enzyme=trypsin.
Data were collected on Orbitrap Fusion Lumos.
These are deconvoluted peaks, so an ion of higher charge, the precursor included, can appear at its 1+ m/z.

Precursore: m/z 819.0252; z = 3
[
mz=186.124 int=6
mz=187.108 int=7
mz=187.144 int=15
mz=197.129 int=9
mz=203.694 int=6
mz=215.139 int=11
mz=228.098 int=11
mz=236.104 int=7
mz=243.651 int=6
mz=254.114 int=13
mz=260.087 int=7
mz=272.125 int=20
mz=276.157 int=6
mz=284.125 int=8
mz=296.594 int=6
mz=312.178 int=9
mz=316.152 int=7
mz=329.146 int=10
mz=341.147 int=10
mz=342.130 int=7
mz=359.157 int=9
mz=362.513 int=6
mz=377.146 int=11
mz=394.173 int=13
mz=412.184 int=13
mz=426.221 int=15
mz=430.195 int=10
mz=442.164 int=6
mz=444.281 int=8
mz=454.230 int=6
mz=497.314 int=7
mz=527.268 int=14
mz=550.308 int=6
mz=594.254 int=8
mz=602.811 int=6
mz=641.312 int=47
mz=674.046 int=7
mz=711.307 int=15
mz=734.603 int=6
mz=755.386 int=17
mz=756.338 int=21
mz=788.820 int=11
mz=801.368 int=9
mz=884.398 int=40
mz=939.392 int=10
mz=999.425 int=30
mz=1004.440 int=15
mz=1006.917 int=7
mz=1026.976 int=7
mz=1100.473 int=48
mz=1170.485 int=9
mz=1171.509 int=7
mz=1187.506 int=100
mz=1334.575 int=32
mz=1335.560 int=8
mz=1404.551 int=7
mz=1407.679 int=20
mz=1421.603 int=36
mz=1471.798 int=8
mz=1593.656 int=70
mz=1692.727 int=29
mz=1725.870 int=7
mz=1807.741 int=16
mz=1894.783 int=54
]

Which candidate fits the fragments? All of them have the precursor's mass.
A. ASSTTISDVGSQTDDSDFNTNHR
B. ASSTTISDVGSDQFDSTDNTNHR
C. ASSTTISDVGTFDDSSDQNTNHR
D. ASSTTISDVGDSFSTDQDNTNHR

D. b and y ions that find a matching peak: 9 for A, 11 for B, 10 for C and 18 for D.

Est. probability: 99%
Explained peaks:
* 312.178 = y2
* 426.221 = y3
* 527.268 = y4
* 641.312 = y5
* 756.338 = y6
* 884.398 = y7
* 999.425 = y8
* 1100.473 = y9
* 1187.506 = y10
* 594.254 = y10^2+
* 1334.575 = y11
* 1421.603 = y12
* 711.307 = y12^2+
* 1593.656 = y14
* 1692.727 = y15
* 1807.741 = y16
* 1894.783 = y17
* 1004.440 = y18^2+
* 1170.485 = y10-NH3
* 788.820 = y14-NH3^2+
* 228.098 = b3-H2O
* 329.146 = b4-H2O
* 430.195 = b5-H2O
* 187.144 = int TI-CO
* 197.129 = int TI-H2O
* 215.139 = int TI
* 260.087 = int GDS
* 272.125 = int DVG
* 316.152 = int ISD
* 359.157 = int SDVG